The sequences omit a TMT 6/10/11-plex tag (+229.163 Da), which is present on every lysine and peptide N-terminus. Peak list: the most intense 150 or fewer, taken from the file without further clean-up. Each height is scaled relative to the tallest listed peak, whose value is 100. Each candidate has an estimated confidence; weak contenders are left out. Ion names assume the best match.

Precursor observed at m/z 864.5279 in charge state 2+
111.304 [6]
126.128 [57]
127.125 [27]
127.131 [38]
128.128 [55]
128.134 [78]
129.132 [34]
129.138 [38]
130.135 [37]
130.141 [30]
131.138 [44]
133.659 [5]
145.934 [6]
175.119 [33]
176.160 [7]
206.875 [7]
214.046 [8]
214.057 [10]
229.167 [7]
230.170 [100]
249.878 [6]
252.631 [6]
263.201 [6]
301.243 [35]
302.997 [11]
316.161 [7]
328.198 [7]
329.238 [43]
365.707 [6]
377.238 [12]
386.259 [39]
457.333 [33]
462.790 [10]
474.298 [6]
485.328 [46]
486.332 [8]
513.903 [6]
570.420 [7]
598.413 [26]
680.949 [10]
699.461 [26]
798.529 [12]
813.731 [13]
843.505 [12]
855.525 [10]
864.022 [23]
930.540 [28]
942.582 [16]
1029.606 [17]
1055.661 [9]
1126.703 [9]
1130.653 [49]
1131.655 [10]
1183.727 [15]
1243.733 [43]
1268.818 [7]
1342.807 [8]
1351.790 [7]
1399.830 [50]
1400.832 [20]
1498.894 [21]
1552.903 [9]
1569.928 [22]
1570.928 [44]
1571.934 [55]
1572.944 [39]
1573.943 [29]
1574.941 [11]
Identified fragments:
126.13: reporter ion
127.13: reporter ion
127.13: reporter ion
128.13: reporter ion
128.13: reporter ion
129.13: reporter ion
129.14: reporter ion
130.14: reporter ion
130.14: reporter ion
131.14: reporter ion
175.12: y1
230.17: cleaved tag
301.24: a1
316.16: y3-NH3
329.24: b1
386.26: b2
457.33: a3
485.33: b3
486.33: b3 iso1
570.42: a4
598.41: b4
699.46: b5
798.53: b6
843.51: y9
855.53: precursor-H2O++
930.54: y10
942.58: b8
1029.61: y11
1055.66: b9
1126.70: b10
1130.65: y12
1131.66: y12 iso1
1183.73: b11
1243.73: y13
1342.81: y14
1399.83: y15
1400.83: y15 iso1
Candidate: VGVITVSGLAGLVSAR
Conf.: 99%
Formula: C74[13C]4H139N20[15N]O22
Calculated monoisotopic mass: 1727.0508 Da
Explained intensity: 73%
Backbone bonds with an ion: 12 of 15
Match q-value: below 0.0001
Observed mass: 1727.041 Da
Order not shown by the fragments: L12-A15

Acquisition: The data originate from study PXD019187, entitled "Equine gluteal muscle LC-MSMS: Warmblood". The sample was sourced from Equus caballus. Conditions of this sample: strain: Warmblood; material: gluteus medius muscle; mixed groups: myofibrillar myopathy and control horses in one TMT10 set; extract: RIPA buffer protein extract, tryptic peptides. The peptides result from digestion with trypsin. Instrument for these spectra: Q Exactive HF.